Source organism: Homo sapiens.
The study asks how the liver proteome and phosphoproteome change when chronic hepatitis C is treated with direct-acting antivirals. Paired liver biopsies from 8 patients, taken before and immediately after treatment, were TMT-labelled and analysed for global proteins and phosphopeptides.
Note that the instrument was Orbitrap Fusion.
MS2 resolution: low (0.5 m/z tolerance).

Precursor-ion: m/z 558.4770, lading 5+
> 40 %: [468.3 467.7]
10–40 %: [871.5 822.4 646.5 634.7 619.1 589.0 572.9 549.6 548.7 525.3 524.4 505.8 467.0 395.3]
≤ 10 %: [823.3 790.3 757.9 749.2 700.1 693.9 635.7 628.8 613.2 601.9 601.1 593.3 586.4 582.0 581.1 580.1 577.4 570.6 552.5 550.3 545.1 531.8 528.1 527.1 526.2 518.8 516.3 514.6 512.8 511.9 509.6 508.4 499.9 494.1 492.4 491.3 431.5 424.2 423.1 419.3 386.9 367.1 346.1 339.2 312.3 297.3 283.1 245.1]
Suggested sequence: [TMT6plex]-HPEPVPEEGS[Phospho]EDELPPQVHK[TMT6plex]
P(correct): 0.99
Modifications: a TMT 6/10/11-plex tag on the N-terminus, phosphorylation on S10 and a TMT 6/10/11-plex tag on K20; Formula: C114[13C]8H189N28[15N]2O42P; Mass error: -1.3 ppm; Explained intensity: 46%; Backbone bonds with an ion: 8 of 19; Source protein: Autophagy-related protein 9A (ATG9A, Q7Z3C6); Protein positions: 819-838; Residues the ladder does not order: P2-E3, P4-V5, P6-E8, G9-E11, P15-K20
Annotated peaks:
467.7: y6++
871.5: b13++
524.4: y7++
646.5: y9++
589.0: y8++
822.4: b13-H3PO4++
395.3: b5++
572.9: b8++
367.1: b1
593.3: b3
757.9: b12-H3PO4++